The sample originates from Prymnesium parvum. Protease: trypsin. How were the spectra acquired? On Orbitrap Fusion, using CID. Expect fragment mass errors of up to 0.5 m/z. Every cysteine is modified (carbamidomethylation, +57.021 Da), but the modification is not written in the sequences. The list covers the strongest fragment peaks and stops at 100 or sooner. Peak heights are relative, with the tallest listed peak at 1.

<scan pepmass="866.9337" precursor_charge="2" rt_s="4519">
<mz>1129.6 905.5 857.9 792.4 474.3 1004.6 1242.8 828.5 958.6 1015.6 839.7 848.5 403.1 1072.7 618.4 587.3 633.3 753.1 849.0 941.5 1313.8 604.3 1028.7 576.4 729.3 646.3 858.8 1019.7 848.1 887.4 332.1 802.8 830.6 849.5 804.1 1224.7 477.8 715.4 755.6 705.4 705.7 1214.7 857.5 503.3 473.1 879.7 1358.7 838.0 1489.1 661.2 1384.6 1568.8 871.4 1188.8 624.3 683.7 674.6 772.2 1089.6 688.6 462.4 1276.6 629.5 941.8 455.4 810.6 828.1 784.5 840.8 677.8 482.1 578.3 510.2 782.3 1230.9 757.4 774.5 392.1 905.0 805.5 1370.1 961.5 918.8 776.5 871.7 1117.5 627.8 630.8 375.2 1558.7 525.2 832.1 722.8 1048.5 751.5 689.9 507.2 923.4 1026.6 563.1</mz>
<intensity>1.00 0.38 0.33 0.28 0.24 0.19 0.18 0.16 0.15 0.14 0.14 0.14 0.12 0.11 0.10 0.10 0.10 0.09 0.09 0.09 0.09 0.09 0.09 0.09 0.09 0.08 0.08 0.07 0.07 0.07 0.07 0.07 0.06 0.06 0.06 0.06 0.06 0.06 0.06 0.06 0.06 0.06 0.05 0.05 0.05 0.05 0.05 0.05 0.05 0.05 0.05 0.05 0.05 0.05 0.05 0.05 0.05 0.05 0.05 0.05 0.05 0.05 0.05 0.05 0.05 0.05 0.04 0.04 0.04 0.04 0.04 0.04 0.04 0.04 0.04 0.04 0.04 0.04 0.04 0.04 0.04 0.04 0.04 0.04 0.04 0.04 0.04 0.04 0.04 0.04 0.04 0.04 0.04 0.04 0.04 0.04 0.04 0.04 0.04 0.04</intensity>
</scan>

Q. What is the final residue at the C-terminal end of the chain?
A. R, arginine.

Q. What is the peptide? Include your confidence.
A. EGAEASALVLSSDGATVR
Assignment confidence: confident

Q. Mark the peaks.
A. 375.2 [y3], 503.3 [y5], 618.4 [y6], 705.4 [y7], 792.4 [y8], 905.5 [y9], 1004.6 [y10], 1188.8 [y12], 729.3 [b8], 828.5 [b9], 941.5 [b10], 1028.7 [b11], 1358.7 [b15], 1558.7 [b17], 857.9 [parent-H2O(2+)]

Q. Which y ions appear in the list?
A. y3, y5, y6, y7, y8, y9, y10 and y12.

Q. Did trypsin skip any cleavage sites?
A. No missed sites.

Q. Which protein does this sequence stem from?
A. FAD dependent oxidoreductase domain-containing protein (AB1Y20_021284, A0AB34JLK5), residues 217 to 234.

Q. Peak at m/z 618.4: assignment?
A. Identity of m/z 618.4: y6 - the last 6 residues (DGATVR), charge 1+.